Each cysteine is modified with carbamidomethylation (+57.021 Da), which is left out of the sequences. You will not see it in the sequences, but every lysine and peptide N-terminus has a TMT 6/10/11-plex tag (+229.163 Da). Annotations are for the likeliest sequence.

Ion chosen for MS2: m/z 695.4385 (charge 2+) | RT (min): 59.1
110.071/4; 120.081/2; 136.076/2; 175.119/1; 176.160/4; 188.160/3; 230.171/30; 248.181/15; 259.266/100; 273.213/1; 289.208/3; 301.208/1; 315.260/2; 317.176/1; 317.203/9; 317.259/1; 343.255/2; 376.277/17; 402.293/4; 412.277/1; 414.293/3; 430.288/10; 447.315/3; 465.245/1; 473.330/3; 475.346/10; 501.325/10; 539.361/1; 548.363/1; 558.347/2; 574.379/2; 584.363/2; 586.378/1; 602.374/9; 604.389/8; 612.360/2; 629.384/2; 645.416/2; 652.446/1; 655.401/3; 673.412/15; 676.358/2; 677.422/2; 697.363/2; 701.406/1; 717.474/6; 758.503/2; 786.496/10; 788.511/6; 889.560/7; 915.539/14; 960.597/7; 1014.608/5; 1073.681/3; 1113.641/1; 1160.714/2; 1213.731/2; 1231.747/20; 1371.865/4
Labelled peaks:
mz,ion
230.171,tag ion
289.208,a_1
317.203,b_1
376.277,y_1
402.293,a_2
412.277,b_2-H2O
430.288,b_2
473.330,a_3
475.346,y_2
501.325,b_3
574.379,a_4
584.363,b_4-H2O
586.378,y_3-H2O
602.374,b_4
604.389,y_3
645.416,a_5
655.401,b_5-H2O
673.412,b_5
717.474,y_4
758.503,a_6
786.496,b_6
788.511,y_5
889.560,y_6
915.539,b_7
960.597,y_7
1014.608,b_8
1073.681,y_8
First choice: SLATAIEVK, 99%
Elemental formula: C57[13C]8H114N12[15N]2O18
Matched intensity: 51%
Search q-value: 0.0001
Organism: Bacillus subtilis
Precursor neutral mass: 1388.862 Da

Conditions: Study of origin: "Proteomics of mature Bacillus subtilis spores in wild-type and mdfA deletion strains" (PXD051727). The sample comes from Bacillus subtilis PY79. Sample conditions: strain: PY79; material: mature spores; extract: high pH reversed-phase peptide fraction; fraction: 5. Enzyme: trypsin. The spectra were recorded on Orbitrap Fusion.